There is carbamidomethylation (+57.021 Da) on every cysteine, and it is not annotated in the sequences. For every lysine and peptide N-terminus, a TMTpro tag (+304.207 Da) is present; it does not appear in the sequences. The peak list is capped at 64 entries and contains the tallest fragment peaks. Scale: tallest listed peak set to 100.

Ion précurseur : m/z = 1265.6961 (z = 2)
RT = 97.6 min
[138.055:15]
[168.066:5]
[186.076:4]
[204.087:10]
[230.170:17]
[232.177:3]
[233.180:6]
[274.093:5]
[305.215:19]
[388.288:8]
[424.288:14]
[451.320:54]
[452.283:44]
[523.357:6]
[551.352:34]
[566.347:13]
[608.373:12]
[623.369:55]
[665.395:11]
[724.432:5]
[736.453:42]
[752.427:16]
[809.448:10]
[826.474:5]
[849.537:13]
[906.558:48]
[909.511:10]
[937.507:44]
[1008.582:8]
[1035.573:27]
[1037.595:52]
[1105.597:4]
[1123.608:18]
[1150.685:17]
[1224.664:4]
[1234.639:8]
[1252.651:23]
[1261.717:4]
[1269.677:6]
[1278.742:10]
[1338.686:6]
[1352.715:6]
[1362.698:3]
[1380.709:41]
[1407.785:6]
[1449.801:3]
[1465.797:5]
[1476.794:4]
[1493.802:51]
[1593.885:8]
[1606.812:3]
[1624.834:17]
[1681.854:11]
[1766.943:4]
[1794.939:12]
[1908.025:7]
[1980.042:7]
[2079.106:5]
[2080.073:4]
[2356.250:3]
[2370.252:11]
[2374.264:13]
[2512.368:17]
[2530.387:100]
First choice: FVGGSGQVSEQIMGLLGDK (99%)
Mods: only the fixed ones | Chemical formula: C99[13C]14H186N24[15N]4O34S | Precursor mass error: +0.7 ppm | Bond coverage: 17 of 18 | Protein: Amine oxidase [flavin-containing] A (Maoa, P21396) | Neutral mass: 2529.378 Da | Residues whose order the peaks leave open: V8-S9
Identified fragments:
[138.055:15] ?
[168.066:5] ?
[186.076:4] ?
[204.087:10] ?
[230.170:17] ?
[232.177:3] ?
[233.180:6] ?
[274.093:5] ?
[305.215:19] tag ion
[388.288:8] ?
[424.288:14] a_1
[451.320:54] y_1
[452.283:44] b_1
[523.357:6] a_2
[551.352:34] b_2
[566.347:13] y_2
[608.373:12] b_3
[623.369:55] y_3
[665.395:11] b_4
[724.432:5] a_5
[736.453:42] y_4
[752.427:16] b_5
[809.448:10] b_6
[826.474:5] ?
[849.537:13] y_5
[906.558:48] y_6
[909.511:10] a_7
[937.507:44] b_7
[1008.582:8] ?
[1035.573:27] ?
[1037.595:52] y_7
[1105.597:4] b_9-H2O
[1123.608:18] b_9
[1150.685:17] y_8
[1224.664:4] ?
[1234.639:8] b_10-H2O
[1252.651:23] b_10
[1261.717:4] y_9-NH3
[1269.677:6] ?
[1278.742:10] y_9
[1338.686:6] ?
[1352.715:6] a_11
[1362.698:3] b_11-H2O
[1380.709:41] b_11
[1407.785:6] y_10
[1449.801:3] ?
[1465.797:5] a_12
[1476.794:4] ?
[1493.802:51] b_12
[1593.885:8] y_12
[1606.812:3] b_13-H2O
[1624.834:17] b_13
[1681.854:11] b_14
[1766.943:4] a_15
[1794.939:12] b_15
[1908.025:7] b_16
[1980.042:7] y_17
[2079.106:5] y_18
[2080.073:4] b_18
[2356.250:3] ?
[2370.252:11] ?
[2374.264:13] ?
[2512.368:17] ?
[2530.387:100] precursor

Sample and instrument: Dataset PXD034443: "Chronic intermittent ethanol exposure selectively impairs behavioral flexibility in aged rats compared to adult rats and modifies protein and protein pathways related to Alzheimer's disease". Sample organism: Rattus norvegicus. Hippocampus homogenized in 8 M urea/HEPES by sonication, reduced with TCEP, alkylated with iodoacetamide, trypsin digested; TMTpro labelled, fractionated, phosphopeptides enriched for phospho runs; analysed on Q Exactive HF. Conditions of this sample: material: hippocampus; time: young adult (8 weeks old at start); tmt mix: ethanol gavage and water gavage rats; fraction: 11. Digested with trypsin. The instrument was Q Exactive HF.